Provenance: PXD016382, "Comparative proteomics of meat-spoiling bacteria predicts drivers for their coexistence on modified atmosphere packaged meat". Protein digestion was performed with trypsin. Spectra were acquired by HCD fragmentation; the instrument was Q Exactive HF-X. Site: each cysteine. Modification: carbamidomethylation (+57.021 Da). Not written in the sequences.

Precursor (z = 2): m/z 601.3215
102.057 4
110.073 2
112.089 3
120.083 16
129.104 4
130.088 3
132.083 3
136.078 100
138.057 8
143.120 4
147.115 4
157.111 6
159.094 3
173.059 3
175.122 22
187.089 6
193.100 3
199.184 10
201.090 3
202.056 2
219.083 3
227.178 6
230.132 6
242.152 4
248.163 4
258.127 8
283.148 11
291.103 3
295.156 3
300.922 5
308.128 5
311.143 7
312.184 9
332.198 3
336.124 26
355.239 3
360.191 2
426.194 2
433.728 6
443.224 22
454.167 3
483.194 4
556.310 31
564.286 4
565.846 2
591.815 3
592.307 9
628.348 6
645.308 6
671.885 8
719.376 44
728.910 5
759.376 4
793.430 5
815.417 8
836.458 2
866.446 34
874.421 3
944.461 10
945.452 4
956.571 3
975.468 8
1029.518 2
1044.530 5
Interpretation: ILTDMPELNR
Confidence in the match: 90%
Not ruled out: n/a
PTMs: none | Formula: C51H88N14O17S | Mass error: +9.3 ppm | Backbone bonds with an ion: 4 of 9 | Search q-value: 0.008 | Organism: Brochothrix thermosphacta
Annotation: 175.122 y1 | 628.348 y5 | 874.421 y7 | 975.468 y8 | 227.178 b2 | 157.111 y1-H2O | 199.184 a2 | 102.057 immonium E | 112.089 immonium R-NH3
Looks chimeric with: DGYFYIMHR, charge 2, m/z 601.28; its peaks: 173.059 b2 | 312.184 y2 | 336.124 b3 | 443.224 y3 | 483.194 b4 | 556.310 y4 | 719.376 y5 | 866.446 y6